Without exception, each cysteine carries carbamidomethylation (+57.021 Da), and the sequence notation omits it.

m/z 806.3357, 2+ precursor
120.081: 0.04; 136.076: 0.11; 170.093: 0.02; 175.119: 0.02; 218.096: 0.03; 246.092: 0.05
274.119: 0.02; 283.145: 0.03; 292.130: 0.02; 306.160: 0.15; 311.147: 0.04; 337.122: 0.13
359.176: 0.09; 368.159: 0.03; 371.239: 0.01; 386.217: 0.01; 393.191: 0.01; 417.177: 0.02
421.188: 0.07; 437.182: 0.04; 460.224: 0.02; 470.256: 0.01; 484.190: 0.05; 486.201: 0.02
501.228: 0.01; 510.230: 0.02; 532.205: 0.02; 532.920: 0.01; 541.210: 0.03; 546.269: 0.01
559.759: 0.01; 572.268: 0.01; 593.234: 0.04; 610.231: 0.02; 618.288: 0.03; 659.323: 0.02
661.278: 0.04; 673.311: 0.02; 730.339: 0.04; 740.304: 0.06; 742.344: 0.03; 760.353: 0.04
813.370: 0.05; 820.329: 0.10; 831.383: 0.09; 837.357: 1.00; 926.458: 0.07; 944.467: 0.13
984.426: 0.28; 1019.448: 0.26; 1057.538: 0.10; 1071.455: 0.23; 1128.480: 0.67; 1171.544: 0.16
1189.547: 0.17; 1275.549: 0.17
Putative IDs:
1. [Acetyl]-MYFGSFPFGDDMR - 99%
Mods: acetylation on the N-terminus
Precursor mass error: +2.1 ppm
Cleavages seen: 10 of 12
Species: Toxoplasma gondii
Residues whose order the peaks leave open: M1-Y2, G9-D10
Peak assignments: {"120.081": "immonium F", "136.076": "immonium Y", "175.119": "y1", "274.119": "int FGS-H2O", "292.130": "int FGS", "306.160": "y2", "337.122": "b2", "368.159": "int YFG", "417.177": "int PFGD", "421.188": "y3", "484.190": "b3", "532.205": "int PFGDD", "541.210": "b4", "593.234": "y5", "610.231": "b5-H2O", "740.304": "y6", "820.329": "y7-NH3", "837.357": "y7", "984.426": "y8", "1071.455": "y9", "1128.480": "y10", "1275.549": "y11"}

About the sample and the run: The study covers Homo sapiens and Toxoplasma gondii RH. The sample: strain: RH AP2XII-1 mAID / AP2XI-2 mAID; material: infected human foreskin fibroblast cells; genotype: AP2XII-1 and AP2XI-2 conditional double knockdown (auxin-inducible degron); treatment: indole-3-acetic acid (AP2 depletion); time: 48 h; medium: DMEM with 10% fetal bovine serum. For digestion, trypsin was used. The peptides were measured on Q Exactive HF.